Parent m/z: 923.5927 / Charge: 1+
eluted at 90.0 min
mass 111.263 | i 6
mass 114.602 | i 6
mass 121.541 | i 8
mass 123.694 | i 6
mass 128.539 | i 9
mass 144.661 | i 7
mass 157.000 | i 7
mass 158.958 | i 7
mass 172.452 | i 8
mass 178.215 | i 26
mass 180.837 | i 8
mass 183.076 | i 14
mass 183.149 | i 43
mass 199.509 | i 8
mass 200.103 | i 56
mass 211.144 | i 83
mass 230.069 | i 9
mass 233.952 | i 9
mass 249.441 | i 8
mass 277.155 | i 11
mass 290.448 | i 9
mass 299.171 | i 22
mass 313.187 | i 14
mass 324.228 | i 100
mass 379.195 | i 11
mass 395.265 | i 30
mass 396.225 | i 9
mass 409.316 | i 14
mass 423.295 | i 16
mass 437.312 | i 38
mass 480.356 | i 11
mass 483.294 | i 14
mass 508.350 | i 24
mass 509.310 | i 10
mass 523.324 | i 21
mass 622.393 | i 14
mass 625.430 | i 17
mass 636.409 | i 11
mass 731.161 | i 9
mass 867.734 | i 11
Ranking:
1) AQVPIILAV: 99%
Modifications: none; Elemental formula: C44H78N10O11; Bonds covered: 5 of 8; Species: Homo sapiens; Measured neutral mass: 922.585 Da
Ion assignments: 625.430 y6, 200.103 b2 +AQ, 299.171 b3 +V, 396.225 b4 +P, 509.310 b5 +I, 622.393 b6 +I, 379.195 b4-NH3

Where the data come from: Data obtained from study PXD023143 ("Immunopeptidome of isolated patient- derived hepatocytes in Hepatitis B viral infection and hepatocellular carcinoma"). The analysed material came from Homo sapiens. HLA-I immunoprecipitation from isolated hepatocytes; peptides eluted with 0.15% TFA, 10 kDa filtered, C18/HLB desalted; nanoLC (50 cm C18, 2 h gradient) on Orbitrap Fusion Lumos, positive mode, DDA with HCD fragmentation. Sample details: extract: HLA-I bound peptides (immunoprecipitation). Digestion protocol: none (no protease). Instrument and fragmentation method: Orbitrap Fusion Lumos, HCD.